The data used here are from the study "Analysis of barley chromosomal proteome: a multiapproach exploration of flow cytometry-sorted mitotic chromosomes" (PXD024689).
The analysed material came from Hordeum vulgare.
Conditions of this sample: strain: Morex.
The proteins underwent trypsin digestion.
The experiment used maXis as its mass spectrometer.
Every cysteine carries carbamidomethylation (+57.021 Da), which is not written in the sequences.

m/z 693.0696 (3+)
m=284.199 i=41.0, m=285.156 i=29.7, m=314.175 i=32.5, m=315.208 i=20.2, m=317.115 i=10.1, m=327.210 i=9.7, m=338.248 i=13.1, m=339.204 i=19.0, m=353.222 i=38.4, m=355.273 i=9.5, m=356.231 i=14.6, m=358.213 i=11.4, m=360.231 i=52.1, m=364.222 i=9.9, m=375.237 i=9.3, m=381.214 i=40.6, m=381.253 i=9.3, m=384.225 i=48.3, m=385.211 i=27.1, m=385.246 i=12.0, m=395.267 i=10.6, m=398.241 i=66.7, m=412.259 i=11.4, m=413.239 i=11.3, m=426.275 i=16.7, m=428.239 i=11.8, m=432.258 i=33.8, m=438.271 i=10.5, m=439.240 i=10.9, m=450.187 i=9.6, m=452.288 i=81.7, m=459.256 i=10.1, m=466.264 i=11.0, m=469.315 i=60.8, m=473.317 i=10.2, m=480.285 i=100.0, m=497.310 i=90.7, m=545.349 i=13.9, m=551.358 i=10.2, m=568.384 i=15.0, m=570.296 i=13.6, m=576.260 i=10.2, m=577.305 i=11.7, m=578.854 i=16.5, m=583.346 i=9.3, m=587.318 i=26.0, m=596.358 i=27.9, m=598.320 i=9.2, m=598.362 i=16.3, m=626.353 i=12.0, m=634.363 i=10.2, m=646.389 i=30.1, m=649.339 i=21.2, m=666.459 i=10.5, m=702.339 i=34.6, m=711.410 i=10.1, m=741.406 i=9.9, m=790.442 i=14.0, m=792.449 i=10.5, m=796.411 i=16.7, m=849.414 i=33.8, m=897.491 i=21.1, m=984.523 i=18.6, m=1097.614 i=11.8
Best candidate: LGLNVVDVVALSGGHTIGLSR
ID confidence: very strong, 99%
Mods: none | Formula: C91H157N27O28 | Error: +8.6 ppm | Share of listed intensity explained: 52% | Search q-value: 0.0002
Explained peaks: 284.199 is b3; 285.156 is int(GLN); 314.175 is int(VVD); 358.213 is y3-NH3; 375.237 is y3; 381.214 is b4-NH3; 384.225 is int(GLNV); 385.211 is int(DVVA); 385.246 is int(TIGL); 398.241 is b4; 413.239 is int(VVDV); 426.275 is int(LNVV); 432.258 is y4; 469.315 is a5; 480.285 is b5-NH3; 497.310 is b5; 545.349 is y5; 634.363 is y13(2+); 646.389 is y6; 711.410 is b7; 741.406 is y15(2+); 897.491 is y9; 984.523 is y10; 1097.614 is y11